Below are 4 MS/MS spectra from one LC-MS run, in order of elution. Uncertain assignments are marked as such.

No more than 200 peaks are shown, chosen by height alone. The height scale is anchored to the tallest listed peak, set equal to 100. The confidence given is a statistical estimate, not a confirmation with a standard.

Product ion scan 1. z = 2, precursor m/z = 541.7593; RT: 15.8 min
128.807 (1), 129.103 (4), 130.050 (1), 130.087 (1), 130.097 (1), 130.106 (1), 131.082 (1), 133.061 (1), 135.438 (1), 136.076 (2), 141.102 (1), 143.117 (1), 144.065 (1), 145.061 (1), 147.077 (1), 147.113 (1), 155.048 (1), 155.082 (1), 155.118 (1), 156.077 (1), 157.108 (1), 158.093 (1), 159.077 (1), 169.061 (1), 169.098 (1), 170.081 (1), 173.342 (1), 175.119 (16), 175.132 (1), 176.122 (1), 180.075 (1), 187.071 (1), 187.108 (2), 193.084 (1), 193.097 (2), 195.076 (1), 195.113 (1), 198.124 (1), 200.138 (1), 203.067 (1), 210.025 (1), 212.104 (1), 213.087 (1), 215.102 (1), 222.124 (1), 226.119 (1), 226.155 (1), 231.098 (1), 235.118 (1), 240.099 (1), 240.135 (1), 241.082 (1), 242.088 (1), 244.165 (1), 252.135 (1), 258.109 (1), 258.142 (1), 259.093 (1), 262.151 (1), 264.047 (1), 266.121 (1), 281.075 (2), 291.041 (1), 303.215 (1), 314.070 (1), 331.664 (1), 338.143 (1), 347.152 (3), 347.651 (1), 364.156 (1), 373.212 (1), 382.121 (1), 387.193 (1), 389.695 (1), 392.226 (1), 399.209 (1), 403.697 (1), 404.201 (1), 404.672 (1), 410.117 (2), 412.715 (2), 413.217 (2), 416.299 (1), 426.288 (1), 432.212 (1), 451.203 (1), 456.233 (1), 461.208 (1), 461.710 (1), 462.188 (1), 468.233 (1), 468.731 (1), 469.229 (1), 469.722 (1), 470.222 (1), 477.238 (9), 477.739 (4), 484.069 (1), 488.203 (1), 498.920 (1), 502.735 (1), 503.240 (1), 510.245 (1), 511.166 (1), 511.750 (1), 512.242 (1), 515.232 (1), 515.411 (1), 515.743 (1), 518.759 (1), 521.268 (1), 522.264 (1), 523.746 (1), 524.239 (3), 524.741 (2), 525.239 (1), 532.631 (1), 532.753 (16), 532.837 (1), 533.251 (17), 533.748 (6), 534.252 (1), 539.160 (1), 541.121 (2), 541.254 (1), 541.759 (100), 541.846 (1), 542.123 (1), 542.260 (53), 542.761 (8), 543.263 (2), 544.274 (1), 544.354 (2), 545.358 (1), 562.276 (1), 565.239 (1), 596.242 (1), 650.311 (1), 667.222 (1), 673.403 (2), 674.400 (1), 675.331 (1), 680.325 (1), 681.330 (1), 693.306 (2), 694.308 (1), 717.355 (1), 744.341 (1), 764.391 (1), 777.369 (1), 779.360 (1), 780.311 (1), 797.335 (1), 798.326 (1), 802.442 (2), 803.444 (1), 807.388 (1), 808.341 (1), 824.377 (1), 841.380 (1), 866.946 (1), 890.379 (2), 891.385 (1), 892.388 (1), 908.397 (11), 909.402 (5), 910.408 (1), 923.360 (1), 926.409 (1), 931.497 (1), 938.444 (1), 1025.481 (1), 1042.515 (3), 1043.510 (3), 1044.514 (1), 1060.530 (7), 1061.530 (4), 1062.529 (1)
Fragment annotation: 157.108 y1-H2O, 158.093 y1-NH3, 175.119 y1, 176.122 y1 13C, 231.098 internal EE-CO, 240.099 internal EQ-H2O, 241.082 internal EE-H2O, 242.088 internal EE-H2O 13C, 258.109 internal EQ, 259.093 internal EE, 281.075 b2, 303.215 y2, 382.121 a3, 410.117 b3, 416.299 y3, 468.233 y7-H2O 2+, 468.731 y7-H2O 2+ 13C, 469.229 y7-H2O 2+ 13C2, 477.238 y7 2+, 477.739 y7 2+ 13C, 511.166 a4, 532.753 parent-H2O 2+, 533.251 parent-NH3 2+, 533.748 parent-NH3 2+ 13C, 534.252 parent-NH3 2+ 13C2, 539.160 b4, 541.759 parent 2+, 542.260 parent 2+ 13C, 542.761 parent 2+ 13C2, 543.263 parent 2+ 13C3, 544.354 y4, 545.358 y4 13C, 667.222 b5, 673.403 y5, 674.400 y5 13C, 780.311 b6, 802.442 y6, 803.444 y6 13C, 890.379 b7-H2O, 891.385 b7-H2O 13C, 892.388 b7-H2O 13C2, 908.397 b7, 909.402 b7 13C, 910.408 b7 13C2
Leading candidate: EEEEQLKR, carrying a sodium ion in place of a proton (+21.982 Da) at an undetermined site - 0.90
Observed mass: 1081.504 Da

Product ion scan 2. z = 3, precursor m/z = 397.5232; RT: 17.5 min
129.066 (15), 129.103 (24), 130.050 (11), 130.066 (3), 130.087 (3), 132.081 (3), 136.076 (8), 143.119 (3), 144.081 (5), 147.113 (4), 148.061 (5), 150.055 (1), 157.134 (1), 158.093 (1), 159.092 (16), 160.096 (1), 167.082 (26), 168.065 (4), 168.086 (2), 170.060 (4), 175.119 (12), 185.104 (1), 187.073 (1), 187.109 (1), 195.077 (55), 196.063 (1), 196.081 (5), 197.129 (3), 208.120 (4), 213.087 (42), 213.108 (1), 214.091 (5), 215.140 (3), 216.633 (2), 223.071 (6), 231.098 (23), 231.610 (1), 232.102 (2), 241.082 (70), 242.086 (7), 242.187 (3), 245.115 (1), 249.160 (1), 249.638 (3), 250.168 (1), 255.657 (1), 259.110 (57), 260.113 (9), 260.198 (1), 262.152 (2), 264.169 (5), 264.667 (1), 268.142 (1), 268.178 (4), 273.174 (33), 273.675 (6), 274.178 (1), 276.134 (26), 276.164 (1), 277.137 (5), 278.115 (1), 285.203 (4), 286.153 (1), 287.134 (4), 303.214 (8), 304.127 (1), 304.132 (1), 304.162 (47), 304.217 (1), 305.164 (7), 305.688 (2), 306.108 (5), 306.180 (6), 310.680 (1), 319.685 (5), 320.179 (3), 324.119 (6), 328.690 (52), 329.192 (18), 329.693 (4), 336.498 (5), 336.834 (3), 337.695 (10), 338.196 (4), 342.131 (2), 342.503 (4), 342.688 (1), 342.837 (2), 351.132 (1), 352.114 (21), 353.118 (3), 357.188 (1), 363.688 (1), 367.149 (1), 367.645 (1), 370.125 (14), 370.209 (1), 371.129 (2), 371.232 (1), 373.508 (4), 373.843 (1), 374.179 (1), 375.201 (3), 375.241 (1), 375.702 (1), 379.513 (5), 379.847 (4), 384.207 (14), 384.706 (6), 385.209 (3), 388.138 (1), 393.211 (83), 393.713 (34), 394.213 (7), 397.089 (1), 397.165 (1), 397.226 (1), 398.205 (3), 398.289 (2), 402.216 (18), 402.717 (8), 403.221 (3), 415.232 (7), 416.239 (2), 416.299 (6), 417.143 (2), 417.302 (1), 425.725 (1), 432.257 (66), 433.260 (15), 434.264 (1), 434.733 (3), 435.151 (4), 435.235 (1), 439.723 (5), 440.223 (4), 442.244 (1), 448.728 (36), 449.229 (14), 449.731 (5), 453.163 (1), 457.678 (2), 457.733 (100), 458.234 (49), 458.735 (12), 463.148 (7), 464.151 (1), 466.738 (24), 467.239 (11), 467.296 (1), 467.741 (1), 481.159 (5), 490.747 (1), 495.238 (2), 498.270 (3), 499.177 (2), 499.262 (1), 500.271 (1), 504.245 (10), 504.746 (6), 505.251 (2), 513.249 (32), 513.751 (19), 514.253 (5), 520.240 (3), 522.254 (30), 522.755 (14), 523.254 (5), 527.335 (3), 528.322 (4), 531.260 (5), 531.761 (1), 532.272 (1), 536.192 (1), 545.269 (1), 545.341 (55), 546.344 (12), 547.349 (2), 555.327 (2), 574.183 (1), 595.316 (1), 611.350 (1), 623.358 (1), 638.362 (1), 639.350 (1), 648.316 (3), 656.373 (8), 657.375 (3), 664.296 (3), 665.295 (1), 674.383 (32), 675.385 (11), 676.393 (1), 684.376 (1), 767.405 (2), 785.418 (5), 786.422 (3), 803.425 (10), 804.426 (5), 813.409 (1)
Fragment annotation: 158.093 y1-NH3, 159.092 W immonium, 160.096 W immonium 13C, 175.119 y1, 231.098 a2, 232.102 a2 13C, 241.082 b2-H2O, 242.086 b2-H2O 13C, 337.695 y4 2+, 338.196 y4 2+ 13C, 370.125 b3-H2O, 371.129 b3-H2O 13C, 388.138 b3, 393.211 y5-H2O 2+, 393.713 y5-H2O 2+ 13C, 394.213 y5-H2O 2+ 13C2, 402.216 y5 2+, 402.717 y5 2+ 13C, 403.221 y5 2+ 13C2, 457.733 y6-H2O 2+, 458.234 y6-H2O 2+ 13C, 458.735 y6-H2O 2+ 13C2, 466.738 y6 2+, 467.239 y6 2+ 13C, 467.741 y6 2+ 13C2, 500.271 y3-NH3, 522.254 y7-H2O 2+, 522.755 y7-H2O 2+ 13C, 523.254 y7-H2O 2+ 13C2, 531.260 y7 2+, 531.761 y7 2+ 13C, 656.373 y4-H2O, 657.375 y4-H2O 13C, 674.383 y4, 675.385 y4 13C, 676.393 y4 13C2, 785.418 y5-H2O, 786.422 y5-H2O 13C, 803.425 y5, 804.426 y5 13C
Leading candidate: EEEER[Deamidated]WRR - 0.85; EEEERWR[Deamidated]R - 0.05
These differ only in where the modification sits.
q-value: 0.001; Observed mass: 1189.548 Da

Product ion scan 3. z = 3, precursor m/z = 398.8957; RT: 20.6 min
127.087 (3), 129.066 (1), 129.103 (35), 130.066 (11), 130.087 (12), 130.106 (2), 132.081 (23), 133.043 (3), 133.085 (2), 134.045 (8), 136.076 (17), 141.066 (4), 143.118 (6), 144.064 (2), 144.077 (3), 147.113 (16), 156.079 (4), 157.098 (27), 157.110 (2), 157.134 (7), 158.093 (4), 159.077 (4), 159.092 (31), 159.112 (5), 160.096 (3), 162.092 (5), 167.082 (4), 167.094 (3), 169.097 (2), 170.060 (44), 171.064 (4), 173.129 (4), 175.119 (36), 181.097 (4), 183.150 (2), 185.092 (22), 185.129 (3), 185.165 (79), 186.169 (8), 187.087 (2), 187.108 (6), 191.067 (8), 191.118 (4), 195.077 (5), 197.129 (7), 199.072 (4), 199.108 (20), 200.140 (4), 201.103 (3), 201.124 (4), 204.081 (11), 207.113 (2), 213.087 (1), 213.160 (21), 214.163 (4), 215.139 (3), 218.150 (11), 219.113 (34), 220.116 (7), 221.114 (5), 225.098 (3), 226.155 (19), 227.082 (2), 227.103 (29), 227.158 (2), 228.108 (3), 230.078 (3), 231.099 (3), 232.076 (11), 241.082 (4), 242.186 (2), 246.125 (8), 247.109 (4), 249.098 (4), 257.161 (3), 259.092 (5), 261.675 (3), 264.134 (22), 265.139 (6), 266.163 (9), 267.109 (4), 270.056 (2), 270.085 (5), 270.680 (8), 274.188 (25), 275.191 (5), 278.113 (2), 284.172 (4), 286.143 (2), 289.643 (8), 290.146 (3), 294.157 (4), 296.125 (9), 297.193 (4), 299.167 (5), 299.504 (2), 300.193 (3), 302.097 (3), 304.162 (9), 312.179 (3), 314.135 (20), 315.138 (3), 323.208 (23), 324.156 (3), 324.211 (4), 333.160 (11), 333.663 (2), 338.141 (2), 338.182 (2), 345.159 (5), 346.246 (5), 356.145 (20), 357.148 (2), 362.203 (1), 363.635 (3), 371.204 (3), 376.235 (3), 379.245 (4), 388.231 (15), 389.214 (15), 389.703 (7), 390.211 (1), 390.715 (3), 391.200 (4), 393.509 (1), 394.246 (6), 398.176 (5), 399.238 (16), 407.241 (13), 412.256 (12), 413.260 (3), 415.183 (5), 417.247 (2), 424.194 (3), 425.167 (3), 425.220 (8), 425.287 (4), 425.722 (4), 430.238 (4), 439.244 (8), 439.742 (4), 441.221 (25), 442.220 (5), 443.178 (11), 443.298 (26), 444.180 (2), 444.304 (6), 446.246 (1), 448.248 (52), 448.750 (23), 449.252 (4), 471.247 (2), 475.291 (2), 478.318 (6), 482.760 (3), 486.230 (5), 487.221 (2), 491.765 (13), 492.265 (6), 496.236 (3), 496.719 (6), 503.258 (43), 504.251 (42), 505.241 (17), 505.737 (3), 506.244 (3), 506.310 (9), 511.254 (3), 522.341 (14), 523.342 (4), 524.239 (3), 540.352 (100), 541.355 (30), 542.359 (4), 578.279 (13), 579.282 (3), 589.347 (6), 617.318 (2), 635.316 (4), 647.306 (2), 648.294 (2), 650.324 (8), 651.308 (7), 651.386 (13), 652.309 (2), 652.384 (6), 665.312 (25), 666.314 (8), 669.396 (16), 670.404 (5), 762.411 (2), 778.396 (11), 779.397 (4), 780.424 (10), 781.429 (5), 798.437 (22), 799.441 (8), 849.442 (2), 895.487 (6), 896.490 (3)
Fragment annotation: 129.103 y1-H2O, 130.087 y1-NH3, 130.106 y1-H2O 13C, 147.113 y1, 185.165 a2, 186.169 a2 13C, 200.140 y2-H2O, 201.124 y2-NH3, 213.160 b2, 214.163 b2 13C, 218.150 y2, 270.680 y5 2+, 296.125 internal SPE-H2O, 297.193 internal PKA, 299.167 y8 3+, 299.504 y8 3+ 13C, 300.193 b3, 314.135 internal SPE, 315.138 internal SPE 13C, 323.208 internal PPK, 324.156 internal Q[Deamidated]PP, 324.211 internal PPK 13C, 346.246 y3, 356.145 internal PEQ[Deamidated], 357.148 internal PEQ[Deamidated] 13C, 390.715 y7-H2O 2+, 394.246 internal PPKA, 425.287 y4-H2O, 439.244 y8-H2O 2+, 439.742 y8-H2O 2+ 13C, 443.178 internal SPEQ[Deamidated], 443.298 y4, 444.180 internal SPEQ[Deamidated] 13C, 444.304 y4 13C, 448.248 y8 2+, 448.750 y8 2+ 13C, 449.252 y8 2+ 13C2, 482.760 y9-H2O 2+, 491.765 y9 2+, 492.265 y9 2+ 13C, 540.352 y5, 541.355 y5 13C, 542.359 y5 13C2, 669.396 y6, 670.404 y6 13C, 780.424 y7-H2O, 781.429 y7-H2O 13C, 798.437 y7, 799.441 y7 13C, 849.442 b8, 895.487 y8, 896.490 y8 13C
Leading candidate: LVSPEQ[Deamidated]PPKAK - 0.99
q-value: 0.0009; Observed mass: 1193.665 Da

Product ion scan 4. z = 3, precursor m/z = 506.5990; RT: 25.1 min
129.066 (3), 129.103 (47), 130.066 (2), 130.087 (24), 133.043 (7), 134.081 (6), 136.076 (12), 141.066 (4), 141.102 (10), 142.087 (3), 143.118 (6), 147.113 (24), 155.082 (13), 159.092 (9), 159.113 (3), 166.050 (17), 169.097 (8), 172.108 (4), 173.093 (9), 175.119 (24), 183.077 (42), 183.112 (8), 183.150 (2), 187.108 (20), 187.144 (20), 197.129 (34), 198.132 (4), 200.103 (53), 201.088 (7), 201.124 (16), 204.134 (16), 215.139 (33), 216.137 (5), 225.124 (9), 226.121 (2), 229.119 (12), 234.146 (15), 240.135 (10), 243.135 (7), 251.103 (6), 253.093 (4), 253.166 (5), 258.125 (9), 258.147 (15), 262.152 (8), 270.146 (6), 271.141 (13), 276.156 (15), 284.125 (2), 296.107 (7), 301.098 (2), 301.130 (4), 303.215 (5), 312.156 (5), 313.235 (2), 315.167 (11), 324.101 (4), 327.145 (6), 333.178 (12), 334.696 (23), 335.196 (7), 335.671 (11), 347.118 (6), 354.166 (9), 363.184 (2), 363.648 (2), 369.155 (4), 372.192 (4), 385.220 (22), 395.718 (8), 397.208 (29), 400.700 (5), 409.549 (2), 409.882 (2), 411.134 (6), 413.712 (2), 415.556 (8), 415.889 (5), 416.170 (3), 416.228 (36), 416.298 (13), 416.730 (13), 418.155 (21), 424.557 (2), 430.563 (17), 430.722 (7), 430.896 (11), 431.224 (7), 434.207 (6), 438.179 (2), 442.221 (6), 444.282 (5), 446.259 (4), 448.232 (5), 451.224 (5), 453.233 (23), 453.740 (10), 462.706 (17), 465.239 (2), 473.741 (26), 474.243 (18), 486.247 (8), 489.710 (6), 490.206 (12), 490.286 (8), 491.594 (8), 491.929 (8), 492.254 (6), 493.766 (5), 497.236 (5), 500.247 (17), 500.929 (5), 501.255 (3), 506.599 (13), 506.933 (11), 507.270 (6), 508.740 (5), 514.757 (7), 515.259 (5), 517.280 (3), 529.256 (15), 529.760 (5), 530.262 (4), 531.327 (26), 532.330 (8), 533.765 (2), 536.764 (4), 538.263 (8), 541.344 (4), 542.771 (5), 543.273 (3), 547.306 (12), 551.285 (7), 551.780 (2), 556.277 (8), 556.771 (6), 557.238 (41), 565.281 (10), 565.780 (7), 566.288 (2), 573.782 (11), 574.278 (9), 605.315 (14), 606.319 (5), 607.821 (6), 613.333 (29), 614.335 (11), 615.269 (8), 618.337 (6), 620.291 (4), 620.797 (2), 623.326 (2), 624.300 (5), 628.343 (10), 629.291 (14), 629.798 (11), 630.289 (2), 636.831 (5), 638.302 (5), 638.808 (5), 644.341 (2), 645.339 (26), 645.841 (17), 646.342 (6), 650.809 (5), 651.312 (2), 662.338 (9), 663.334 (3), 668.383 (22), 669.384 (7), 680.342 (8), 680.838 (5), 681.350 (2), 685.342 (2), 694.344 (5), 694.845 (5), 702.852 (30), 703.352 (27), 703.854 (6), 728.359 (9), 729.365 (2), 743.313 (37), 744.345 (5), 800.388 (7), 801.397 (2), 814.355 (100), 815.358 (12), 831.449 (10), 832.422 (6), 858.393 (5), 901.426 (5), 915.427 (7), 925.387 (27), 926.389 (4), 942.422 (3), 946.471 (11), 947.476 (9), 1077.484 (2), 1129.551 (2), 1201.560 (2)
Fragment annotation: 129.103 y1-H2O, 130.087 y1-NH3, 147.113 y1, 201.124 a2, 229.119 b2, 258.147 y2-H2O, 276.156 y2, 395.718 y6 2+, 430.563 y10 3+, 430.896 y10 3+ 13C, 448.232 b7-H2O 2+, 453.233 y7 2+, 490.286 y4, 506.599 parent 3+, 506.933 parent 3+ 13C, 507.270 parent 3+ 13C2, 514.757 b8 2+, 515.259 b8 2+ 13C, 556.277 b9-H2O 2+, 556.771 b9-NH3 2+, 565.281 b9 2+, 565.780 b9 2+ 13C, 605.315 y5, 606.319 y5 13C, 613.333 b5, 614.335 b5 13C, 636.831 y10-NH3 2+, 645.339 y10 2+, 645.841 y10 2+ 13C, 646.342 y10 2+ 13C2, 694.344 y11-NH3 2+, 694.845 y11-NH3 2+ 13C, 702.852 y11 2+, 703.352 y11 2+ 13C, 703.854 y11 2+ 13C2, 728.359 b6, 729.365 b6 13C, 1129.551 b9
Leading candidate: LDLRDDK[Carbamidomethyl]DTIEK - 0.60; LDLRDDKD[Carbamidomethyl]TIEK - 0.15; other - 0.25
These differ only in where the modification sits.
Observed mass: 1516.775 Da

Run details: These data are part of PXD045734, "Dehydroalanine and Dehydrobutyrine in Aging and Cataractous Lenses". Sample origin: Homo sapiens. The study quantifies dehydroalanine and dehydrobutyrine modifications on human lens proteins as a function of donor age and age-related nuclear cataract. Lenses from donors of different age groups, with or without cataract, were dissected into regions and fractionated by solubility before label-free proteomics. Experimental condition: material: lens fiber cells; extract: urea-insoluble fraction. Proteolytic enzyme: trypsin. Instrument: Q Exactive (fragmentation by HCD).